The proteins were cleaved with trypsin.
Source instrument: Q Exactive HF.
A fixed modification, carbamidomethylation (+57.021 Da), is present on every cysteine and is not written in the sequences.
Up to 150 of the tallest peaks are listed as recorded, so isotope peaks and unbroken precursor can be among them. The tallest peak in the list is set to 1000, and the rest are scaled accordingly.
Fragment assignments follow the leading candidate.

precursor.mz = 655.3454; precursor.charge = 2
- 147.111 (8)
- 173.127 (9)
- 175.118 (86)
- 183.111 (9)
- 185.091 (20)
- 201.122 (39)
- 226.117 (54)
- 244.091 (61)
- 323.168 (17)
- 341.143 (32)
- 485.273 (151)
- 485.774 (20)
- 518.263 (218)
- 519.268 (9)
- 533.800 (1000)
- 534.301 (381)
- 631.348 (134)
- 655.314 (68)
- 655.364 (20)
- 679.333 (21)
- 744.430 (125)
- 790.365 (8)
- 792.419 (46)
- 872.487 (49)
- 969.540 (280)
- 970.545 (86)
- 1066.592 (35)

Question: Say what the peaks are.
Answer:
* 175.118 = y1
* 518.263 = y5
* 631.348 = y6
* 744.430 = y7
* 872.487 = y8
* 969.540 = y9
* 485.273 = y9++
* 1066.592 = y10
* 533.800 = y10++
* 244.091 = b3
* 341.143 = b4
* 679.333 = b7
* 792.419 = b8
* 226.117 = internal PQ
* 323.168 = internal PPQ
* 485.774 = y9++ isotope
* 519.268 = y5 isotope
* 534.301 = y10++ isotope
* 970.545 = y9 isotope

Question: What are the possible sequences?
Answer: AGDPPQLIGNATR
Chance of being right: 99%

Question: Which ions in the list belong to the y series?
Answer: y1, y5, y6, y7, y8, y9 and y10.

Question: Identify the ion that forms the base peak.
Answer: The signal at m/z 533.800 corresponds to y10++, namely the last 10 residues (PPQLIGNATR), charge 2+.

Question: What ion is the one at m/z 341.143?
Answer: That peak, m/z 341.143, is b4: the first 4 residues (AGDP), charge 1+.